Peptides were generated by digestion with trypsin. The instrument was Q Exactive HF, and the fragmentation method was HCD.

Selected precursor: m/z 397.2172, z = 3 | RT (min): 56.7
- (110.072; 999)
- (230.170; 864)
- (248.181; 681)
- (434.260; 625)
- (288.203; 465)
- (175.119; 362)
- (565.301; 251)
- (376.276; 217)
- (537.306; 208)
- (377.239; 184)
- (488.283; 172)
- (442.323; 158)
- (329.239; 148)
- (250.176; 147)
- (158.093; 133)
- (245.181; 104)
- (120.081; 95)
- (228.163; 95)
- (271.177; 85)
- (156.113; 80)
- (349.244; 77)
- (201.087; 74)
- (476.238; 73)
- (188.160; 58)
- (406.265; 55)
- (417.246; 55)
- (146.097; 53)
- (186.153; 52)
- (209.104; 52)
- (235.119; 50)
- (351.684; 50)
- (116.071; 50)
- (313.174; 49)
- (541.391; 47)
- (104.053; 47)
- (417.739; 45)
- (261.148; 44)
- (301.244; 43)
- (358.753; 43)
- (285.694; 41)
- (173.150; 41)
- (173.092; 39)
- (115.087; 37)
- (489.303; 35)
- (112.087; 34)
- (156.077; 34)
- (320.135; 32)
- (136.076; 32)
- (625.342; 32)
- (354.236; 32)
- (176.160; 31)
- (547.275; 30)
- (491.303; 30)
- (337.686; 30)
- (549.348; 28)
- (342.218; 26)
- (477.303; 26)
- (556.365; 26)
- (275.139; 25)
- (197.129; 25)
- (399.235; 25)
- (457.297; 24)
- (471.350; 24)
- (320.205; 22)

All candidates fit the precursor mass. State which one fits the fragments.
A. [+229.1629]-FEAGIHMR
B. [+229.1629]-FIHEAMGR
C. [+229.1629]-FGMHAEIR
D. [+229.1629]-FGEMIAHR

C, sequence [+229.1629]-FGMHAEIR.

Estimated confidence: confident
Fragment assignments:
Imm-M 104.053
Imm-H 110.072
Imm-R-17 112.087
Imm-F 120.081
y1-17 158.093
int. AE-28 173.092
y1 175.119
int. AE 201.087
int. HA 209.104
intact tag 230.170
y2-17 271.177
y2 288.203
y5(2+) 313.174
a1 349.244
b4(2+) 351.684
b1 377.239
y3-18 399.235
a2 406.265
y3 417.246
b2 434.260
y4 488.283
a3 537.306
b3 565.301
y5 625.342